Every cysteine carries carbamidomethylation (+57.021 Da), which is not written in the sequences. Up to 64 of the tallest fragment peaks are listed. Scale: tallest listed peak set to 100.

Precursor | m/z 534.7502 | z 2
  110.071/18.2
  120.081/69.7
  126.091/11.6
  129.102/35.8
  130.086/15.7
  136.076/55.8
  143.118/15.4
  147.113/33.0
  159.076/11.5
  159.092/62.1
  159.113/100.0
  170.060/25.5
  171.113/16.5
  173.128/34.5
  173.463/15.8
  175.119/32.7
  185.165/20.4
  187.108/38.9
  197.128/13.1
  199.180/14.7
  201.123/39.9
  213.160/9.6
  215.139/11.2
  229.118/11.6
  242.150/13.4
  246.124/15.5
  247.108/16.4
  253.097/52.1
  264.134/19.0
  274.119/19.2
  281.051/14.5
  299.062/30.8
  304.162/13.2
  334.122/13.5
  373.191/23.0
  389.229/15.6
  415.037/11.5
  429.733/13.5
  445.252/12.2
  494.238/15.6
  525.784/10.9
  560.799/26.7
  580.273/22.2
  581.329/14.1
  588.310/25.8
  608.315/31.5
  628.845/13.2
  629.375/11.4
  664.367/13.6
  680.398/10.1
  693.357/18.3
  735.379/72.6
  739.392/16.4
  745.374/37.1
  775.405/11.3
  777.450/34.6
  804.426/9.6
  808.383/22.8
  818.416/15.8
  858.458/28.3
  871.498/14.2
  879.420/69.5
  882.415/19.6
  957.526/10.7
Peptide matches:
* WM(+15.99)FGLNER [confident]
Formula: C48H69N13O13S | Precursor mass error: -0.0 ppm | Intensity explained: 21% | Stretches of unproven order: G4-N6
Annotated peaks:
  110.071/18.2 [?]
  120.081/69.7 [F immonium]
  126.091/11.6 [?]
  129.102/35.8 [?]
  130.086/15.7 [?]
  136.076/55.8 [?]
  143.118/15.4 [?]
  147.113/33.0 [?]
  159.076/11.5 [?]
  159.092/62.1 [W immonium]
  159.113/100.0 [?]
  170.060/25.5 [?]
  171.113/16.5 [?]
  173.128/34.5 [?]
  173.463/15.8 [?]
  175.119/32.7 [y1]
  185.165/20.4 [?]
  187.108/38.9 [?]
  197.128/13.1 [?]
  199.180/14.7 [?]
  201.123/39.9 [?]
  213.160/9.6 [?]
  215.139/11.2 [?]
  229.118/11.6 [?]
  242.150/13.4 [?]
  246.124/15.5 [?]
  247.108/16.4 [?]
  253.097/52.1 [?]
  264.134/19.0 [?]
  274.119/19.2 [?]
  281.051/14.5 [?]
  299.062/30.8 [?]
  304.162/13.2 [y2]
  334.122/13.5 [b2]
  373.191/23.0 [?]
  389.229/15.6 [?]
  415.037/11.5 [?]
  429.733/13.5 [?]
  445.252/12.2 [?]
  494.238/15.6 [?]
  525.784/10.9 [?]
  560.799/26.7 [?]
  580.273/22.2 [?]
  581.329/14.1 [?]
  588.310/25.8 [y5]
  608.315/31.5 [?]
  628.845/13.2 [?]
  629.375/11.4 [?]
  664.367/13.6 [?]
  680.398/10.1 [?]
  693.357/18.3 [?]
  735.379/72.6 [y6]
  739.392/16.4 [?]
  745.374/37.1 [?]
  775.405/11.3 [?]
  777.450/34.6 [?]
  804.426/9.6 [?]
  808.383/22.8 [?]
  818.416/15.8 [y7-CH4SO]
  858.458/28.3 [?]
  871.498/14.2 [?]
  879.420/69.5 [?]
  882.415/19.6 [y7]
  957.526/10.7 [?]

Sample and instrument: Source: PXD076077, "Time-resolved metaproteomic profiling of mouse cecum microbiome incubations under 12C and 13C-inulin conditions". For digestion, trypsin was used. Spectra from Orbitrap Fusion, fragmentation method HCD.